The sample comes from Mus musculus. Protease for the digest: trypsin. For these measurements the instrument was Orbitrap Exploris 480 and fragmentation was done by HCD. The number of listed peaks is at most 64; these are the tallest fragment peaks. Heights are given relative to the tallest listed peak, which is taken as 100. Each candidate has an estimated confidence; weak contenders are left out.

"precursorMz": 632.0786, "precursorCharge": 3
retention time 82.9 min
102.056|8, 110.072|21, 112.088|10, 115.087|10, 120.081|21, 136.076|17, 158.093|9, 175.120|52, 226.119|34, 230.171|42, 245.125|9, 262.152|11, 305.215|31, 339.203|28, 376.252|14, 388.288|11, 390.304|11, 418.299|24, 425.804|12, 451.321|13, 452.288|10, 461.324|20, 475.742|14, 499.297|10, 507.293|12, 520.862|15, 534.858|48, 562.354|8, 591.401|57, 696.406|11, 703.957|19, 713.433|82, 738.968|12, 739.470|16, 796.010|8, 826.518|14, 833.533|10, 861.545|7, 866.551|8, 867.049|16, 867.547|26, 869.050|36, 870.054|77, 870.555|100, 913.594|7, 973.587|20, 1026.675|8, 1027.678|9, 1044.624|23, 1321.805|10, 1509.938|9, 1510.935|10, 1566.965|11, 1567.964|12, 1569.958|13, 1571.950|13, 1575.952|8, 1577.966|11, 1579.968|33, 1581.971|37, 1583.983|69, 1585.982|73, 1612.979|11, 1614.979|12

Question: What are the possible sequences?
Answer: (+304.21)-LK(+304.21)AFIPQLLSR
Confidence: confident, 99%

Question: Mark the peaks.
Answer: 175.120 -> y1+, 262.152 -> y2+, 713.433 -> y6+, 826.518 -> y7+, 973.587 -> y8+, 1044.624 -> y9+, 738.968 -> y10++, 418.299 -> b1+, 425.804 -> b2++, 461.324 -> b3++, 534.858 -> b4++, 591.401 -> b5++, 703.957 -> b7++, 158.093 -> y1-NH3+, 245.125 -> y2-NH3+, 696.406 -> y6-NH3+, 390.304 -> a1+, 339.203 -> int. IPQ, 452.288 -> int. IPQL, 112.088 -> R-NH3 immonium, 120.081 -> F immonium, 305.215 -> whole tag, 739.470 -> y10++ iso1

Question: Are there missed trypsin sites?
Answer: Yes, 1; the enzyme did not cut after K2.

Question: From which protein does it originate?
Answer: Insulin-degrading enzyme (Ide, Q9JHR7), residues 712 to 722.

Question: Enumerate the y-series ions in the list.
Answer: y1, y2, y6, y7, y8, y9 and y10.

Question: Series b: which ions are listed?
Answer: b1, b2, b3, b4, b5 and b7.